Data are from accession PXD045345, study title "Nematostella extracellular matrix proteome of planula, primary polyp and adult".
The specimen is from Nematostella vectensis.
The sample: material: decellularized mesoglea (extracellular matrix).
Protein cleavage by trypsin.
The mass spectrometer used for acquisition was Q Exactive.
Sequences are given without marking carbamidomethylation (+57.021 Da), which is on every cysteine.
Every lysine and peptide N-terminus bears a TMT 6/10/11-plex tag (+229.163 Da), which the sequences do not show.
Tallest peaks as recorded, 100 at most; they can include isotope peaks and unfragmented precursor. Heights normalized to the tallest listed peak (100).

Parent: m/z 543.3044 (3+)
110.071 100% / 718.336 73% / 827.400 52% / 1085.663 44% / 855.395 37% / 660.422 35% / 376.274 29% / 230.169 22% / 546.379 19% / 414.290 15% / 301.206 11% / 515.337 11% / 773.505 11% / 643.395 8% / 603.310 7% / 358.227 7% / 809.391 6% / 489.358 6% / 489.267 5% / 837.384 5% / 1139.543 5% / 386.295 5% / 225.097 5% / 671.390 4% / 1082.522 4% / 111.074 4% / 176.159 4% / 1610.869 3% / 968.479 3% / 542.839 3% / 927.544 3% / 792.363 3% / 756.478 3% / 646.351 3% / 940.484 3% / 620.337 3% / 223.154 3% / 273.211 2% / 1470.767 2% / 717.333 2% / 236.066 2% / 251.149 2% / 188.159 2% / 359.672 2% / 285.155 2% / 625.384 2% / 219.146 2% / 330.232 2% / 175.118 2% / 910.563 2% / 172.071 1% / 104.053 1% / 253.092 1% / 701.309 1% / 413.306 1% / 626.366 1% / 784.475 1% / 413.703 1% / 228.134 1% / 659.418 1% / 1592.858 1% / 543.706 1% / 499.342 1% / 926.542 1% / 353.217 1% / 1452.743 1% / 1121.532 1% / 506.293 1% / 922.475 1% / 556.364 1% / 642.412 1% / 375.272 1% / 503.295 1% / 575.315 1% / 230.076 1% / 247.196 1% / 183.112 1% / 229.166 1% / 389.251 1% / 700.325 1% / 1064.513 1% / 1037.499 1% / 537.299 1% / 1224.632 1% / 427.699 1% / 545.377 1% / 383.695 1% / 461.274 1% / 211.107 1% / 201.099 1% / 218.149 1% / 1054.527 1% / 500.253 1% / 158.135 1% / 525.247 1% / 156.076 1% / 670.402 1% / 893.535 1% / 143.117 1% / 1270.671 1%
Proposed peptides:
- QMNDHLNGIK (confident, 99%)
Calculated mass: 1626.8918 Da | Error: -0.2 ppm | Cleavages seen: 9 of 9 | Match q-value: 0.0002 | Protein match: EF-hand domain-containing protein (NEMVEDRAFT_v1g98857, A7RZI2) | Residues: 110-119 | Neutral mass: 1626.891 Da | Order not fixed by the main ion series: none
Identified fragments:
ion	m/z
Imm-M	104.053
Imm-H	110.071
Imm-H iso1	111.074
int. NG	172.071
int. HL-CO	223.154
int. DH-CO	225.097
int. LN	228.134
int. ND	230.076
intact tag	230.169
int. HL	251.149
int. DH	253.092
int. LNG	285.155
a1	330.232
b1	358.227
y1	376.274
a2	461.274
b2	489.267
y2	489.358
precursor-H2O+++	537.299
y3	546.379
a3	575.315
b3	603.310
y4-H2O	642.412
y4-NH3	643.395
y4	660.422
b4-H2O	700.325
b4-NH3	701.309
b4	718.336
y5-NH3	756.478
y5	773.505
a5	827.400
b5-H2O	837.384
b5	855.395
y6-NH3	893.535
y6	910.563
a6	940.484
b6	968.479
a7	1054.527
b7-H2O	1064.513
b7	1082.522
b8-H2O	1121.532
b8	1139.543
y9	1270.671